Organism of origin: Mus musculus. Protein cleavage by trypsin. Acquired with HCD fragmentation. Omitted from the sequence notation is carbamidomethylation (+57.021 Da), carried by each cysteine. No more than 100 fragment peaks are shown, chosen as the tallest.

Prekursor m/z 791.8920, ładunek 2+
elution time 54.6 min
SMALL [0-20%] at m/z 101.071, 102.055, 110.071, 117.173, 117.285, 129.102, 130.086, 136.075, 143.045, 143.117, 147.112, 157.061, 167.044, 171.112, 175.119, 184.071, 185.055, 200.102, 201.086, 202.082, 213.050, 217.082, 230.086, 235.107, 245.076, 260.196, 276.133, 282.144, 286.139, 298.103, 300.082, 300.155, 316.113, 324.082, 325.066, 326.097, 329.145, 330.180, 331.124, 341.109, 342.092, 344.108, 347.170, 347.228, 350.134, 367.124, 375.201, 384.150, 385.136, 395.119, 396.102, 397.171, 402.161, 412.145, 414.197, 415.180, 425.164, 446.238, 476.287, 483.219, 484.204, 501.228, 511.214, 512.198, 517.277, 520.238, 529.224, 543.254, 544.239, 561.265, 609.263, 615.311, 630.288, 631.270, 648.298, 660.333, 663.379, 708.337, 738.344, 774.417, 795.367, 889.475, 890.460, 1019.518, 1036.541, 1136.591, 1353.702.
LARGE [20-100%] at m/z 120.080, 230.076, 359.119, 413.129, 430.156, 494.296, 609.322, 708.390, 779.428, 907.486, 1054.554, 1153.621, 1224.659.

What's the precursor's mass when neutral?
With 1.00728 as the proton mass, (m/z − 1.00728) × 2 = 1581.769 Da.

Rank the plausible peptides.
NDEAVFQAVDFSLK, near certain

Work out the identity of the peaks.
- imm. Q, 101.07
- imm. E, 102.06
- imm. F, 120.08
- y1-H2O, 129.10
- y1-NH3, 130.09
- int(AV-CO), 143.12
- y1, 147.11
- int(AV), 171.11
- int(QA), 200.10
- int(EA), 201.09
- a2, 202.08
- b2-NH3, 213.05
- int(DE-CO), 217.08
- b2, 230.08
- int(FS), 235.11
- int(DE), 245.08
- y2, 260.20
- int(FQ), 276.13
- int(EAV-H2O), 282.14
- int(AVD), 286.14
- int(DEA-H2O), 298.10
- int(EAV), 300.16
- int(DEA), 316.11
- a3, 331.12
- b3-H2O, 341.11
- b3-NH3, 342.09
- int(FQA), 347.17
- y3, 347.23
- int(DFS), 350.13
- b3, 359.12
- int(VFQ), 375.20
- a4, 402.16
- b4-H2O, 412.15
- b4-NH3, 413.13
- int(QAVD), 414.20
- int(DEAV), 415.18
- b4, 430.16
- int(AVFQ), 446.24
- y4-H2O, 476.29
- y4, 494.30
- a5, 501.23
- b5-H2O, 511.21
- b5-NH3, 512.20
- b5, 529.22
- y5, 609.32
- y6, 708.39
- y7, 779.43
- y8-H2O, 889.48
- y8-NH3, 890.46
- y8, 907.49
- y9-H2O, 1036.54
- y9, 1054.55
- y10-NH3, 1136.59
- y10, 1153.62
- y11, 1224.66
- y12, 1353.70